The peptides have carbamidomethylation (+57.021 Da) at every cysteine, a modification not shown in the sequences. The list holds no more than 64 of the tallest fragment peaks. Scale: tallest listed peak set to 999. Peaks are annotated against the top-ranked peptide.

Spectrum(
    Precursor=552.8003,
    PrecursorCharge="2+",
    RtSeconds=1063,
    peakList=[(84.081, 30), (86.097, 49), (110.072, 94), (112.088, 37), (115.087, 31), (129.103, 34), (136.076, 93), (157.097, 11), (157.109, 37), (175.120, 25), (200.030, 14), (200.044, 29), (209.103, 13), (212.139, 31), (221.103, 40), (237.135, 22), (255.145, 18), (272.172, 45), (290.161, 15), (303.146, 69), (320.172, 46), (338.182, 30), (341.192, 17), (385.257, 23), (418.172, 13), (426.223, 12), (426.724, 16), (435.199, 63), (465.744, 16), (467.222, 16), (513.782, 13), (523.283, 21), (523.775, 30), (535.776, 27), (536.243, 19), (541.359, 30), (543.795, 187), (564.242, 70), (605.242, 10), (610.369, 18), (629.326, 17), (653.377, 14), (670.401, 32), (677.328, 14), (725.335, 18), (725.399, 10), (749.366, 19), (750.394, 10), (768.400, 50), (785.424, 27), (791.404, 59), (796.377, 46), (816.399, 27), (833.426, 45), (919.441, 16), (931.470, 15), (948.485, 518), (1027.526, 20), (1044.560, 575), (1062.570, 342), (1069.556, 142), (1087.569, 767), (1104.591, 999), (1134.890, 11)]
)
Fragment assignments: 175.12 is y_1, 272.17 is y_2, 541.36 is y_4, 670.40 is y_5, 785.42 is y_6, 320.17 is b_2, 435.20 is b_3, 564.24 is b_4, 677.33 is b_5, 833.43 is b_6, 465.74 is b_7++, 157.11 is y_1-H2O, 255.15 is y_2-NH3, 653.38 is y_5-NH3, 768.40 is y_6-NH3, 303.15 is b_2-NH3, 418.17 is b_3-NH3, 816.40 is b_6-NH3, 536.24 is a_4, 543.80 is p-H2O++, 1104.59 is p, 86.10 is L/I immonium, 112.09 is R-NH3 immonium, 136.08 is Y immonium
ID: YRDEIRPR
Est. probability: 99%
Modifications: none; Elemental formula: C47H77N17O14; Calculated mass: 1103.5836 Da; Intensity explained: 39%; Cleavages seen: 6 of 7; Observed mass: 1103.586 Da

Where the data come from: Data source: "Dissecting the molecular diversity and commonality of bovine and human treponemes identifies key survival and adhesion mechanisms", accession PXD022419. Sample details: organism: Treponema phagedenis; material: cell pellet. The peptides result from digestion with trypsin. Note that the instrument was Q Exactive.